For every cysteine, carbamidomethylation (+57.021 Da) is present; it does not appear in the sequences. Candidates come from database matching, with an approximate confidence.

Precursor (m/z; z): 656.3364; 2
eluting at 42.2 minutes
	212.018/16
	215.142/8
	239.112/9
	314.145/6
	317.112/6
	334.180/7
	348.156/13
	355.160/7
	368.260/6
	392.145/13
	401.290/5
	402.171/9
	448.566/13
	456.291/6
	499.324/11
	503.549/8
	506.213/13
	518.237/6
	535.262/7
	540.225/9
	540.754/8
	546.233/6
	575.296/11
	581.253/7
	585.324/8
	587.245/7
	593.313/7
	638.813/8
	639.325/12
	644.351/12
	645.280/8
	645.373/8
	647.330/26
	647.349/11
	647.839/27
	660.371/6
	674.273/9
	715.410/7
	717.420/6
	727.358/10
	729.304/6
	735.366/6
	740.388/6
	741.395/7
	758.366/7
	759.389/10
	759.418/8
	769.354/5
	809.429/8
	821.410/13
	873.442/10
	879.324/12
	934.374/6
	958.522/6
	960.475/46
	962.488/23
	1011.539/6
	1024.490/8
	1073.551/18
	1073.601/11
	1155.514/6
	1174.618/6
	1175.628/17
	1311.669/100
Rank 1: HTISNDENLLR (prob. 0.99)
Molecular formula: C54H90N18O20
Precursor mass error: +0.3 ppm
Share of listed intensity explained: 35%
Bond coverage: 7 of 10
Source protein: Sorting nexin mvp1 (mvp1, O14120)
Location: 561-571
Fragment ions:
	212.018/16 [?]
	215.142/8 [?]
	239.112/9 [b2]
	314.145/6 [?]
	317.112/6 [internal-SND]
	334.180/7 [?]
	348.156/13 [?]
	355.160/7 [?]
	368.260/6 [?]
	392.145/13 [?]
	401.290/5 [y3]
	402.171/9 [?]
	448.566/13 [?]
	456.291/6 [?]
	499.324/11 [?]
	503.549/8 [?]
	506.213/13 [?]
	518.237/6 [?]
	535.262/7 [b5-H2O]
	540.225/9 [?]
	540.754/8 [?]
	546.233/6 [?]
	575.296/11 [?]
	581.253/7 [?]
	585.324/8 [?]
	587.245/7 [?]
	593.313/7 [?]
	638.813/8 [?]
	639.325/12 [?]
	644.351/12 [?]
	645.280/8 [?]
	645.373/8 [?]
	647.330/26 [prec-H2O++]
	647.349/11 [?]
	647.839/27 [?]
	660.371/6 [?]
	674.273/9 [?]
	715.410/7 [?]
	717.420/6 [?]
	727.358/10 [?]
	729.304/6 [?]
	735.366/6 [?]
	740.388/6 [?]
	741.395/7 [y6-H2O]
	758.366/7 [?]
	759.389/10 [y6]
	759.418/8 [?]
	769.354/5 [?]
	809.429/8 [?]
	821.410/13 [?]
	873.442/10 [y7]
	879.324/12 [?]
	934.374/6 [?]
	958.522/6 [?]
	960.475/46 [y8]
	962.488/23 [?]
	1011.539/6 [?]
	1024.490/8 [b9]
	1073.551/18 [y9]
	1073.601/11 [?]
	1155.514/6 [?]
	1174.618/6 [y10]
	1175.628/17 [?]
	1311.669/100 [prec]

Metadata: The material is from Schizosaccharomyces pombe 927. Experimental condition: material: mitochondria; extract: anti-cMyc immunoprecipitate. Enzyme: trypsin. Mass spectrometer used: timsTOF Pro.